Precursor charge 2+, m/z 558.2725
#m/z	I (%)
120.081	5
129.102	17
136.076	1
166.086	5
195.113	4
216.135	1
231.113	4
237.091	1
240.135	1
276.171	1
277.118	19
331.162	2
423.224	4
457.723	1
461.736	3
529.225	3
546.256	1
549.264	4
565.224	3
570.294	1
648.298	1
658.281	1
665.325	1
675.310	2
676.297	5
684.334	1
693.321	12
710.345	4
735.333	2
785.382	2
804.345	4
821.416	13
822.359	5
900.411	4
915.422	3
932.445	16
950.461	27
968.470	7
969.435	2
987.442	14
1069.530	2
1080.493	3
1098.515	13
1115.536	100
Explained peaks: 120.081 imm F, 166.086 y1, 216.135 b2, 276.171 internal FK, 277.118 y2-H2O, 331.162 b3, 423.224 y3, 529.225 b5-NH3, 546.256 b5, 549.264 precursor-H2O^2, 570.294 y4, 665.325 a6, 675.310 b6-H2O, 676.297 b6-NH3, 684.334 y5, 693.321 b6, 785.382 y6, 821.416 b7, 900.411 y7, 932.445 b8-H2O, 950.461 b8, 969.435 y8-H2O, 987.442 y8, 1115.536 precursor
Possible identities:
1. KSDTNFKEF - 0.99
Modified residues: none
Chemical formula: C50H74N12O17
Precursor mass error: +0.9 ppm
Bond coverage: 8 of 8
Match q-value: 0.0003
Protein: Sulfate transporter (SLC26A2, P50443)
Species: Homo sapiens

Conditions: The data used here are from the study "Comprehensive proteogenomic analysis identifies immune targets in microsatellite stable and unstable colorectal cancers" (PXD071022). Taxonomy: Homo sapiens. There was no protease digestion in this experiment. The mass spectrometer was Orbitrap Ascend.